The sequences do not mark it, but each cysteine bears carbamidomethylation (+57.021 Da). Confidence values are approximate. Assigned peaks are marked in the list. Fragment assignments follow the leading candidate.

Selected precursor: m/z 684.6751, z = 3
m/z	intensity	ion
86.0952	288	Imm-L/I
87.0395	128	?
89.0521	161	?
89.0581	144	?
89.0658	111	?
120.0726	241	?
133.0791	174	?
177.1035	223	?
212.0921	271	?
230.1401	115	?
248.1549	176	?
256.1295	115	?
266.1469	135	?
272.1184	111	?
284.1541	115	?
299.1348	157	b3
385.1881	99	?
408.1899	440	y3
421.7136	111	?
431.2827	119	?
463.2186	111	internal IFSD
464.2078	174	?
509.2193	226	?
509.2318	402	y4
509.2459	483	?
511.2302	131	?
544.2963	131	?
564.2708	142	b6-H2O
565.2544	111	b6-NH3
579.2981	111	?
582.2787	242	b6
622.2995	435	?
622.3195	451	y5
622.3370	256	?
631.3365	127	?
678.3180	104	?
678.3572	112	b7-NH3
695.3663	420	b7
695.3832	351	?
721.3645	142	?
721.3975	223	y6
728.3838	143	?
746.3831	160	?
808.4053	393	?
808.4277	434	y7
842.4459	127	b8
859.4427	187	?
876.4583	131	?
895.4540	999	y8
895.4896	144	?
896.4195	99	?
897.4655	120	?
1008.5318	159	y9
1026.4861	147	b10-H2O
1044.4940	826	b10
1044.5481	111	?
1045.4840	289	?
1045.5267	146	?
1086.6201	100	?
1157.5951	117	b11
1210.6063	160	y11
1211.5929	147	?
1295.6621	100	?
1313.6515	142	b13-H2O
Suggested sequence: NPSPSVIFSDLSSVLTCTK (0.99)
PTMs: only the fixed ones
Chemical formula: C89H146N22O31S
Monoisotopic mass: 2051.0245 Da
Precursor mass error: -10.2 ppm
Share of listed intensity explained: 45%
Order not fixed by the main ion series: N1-S3, P4-V6, S9-D10, C17-K19

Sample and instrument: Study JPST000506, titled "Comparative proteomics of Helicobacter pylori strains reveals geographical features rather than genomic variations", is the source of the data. Sample details: organism: Helicobacter pylori. Peptides were produced with trypsin as the protease.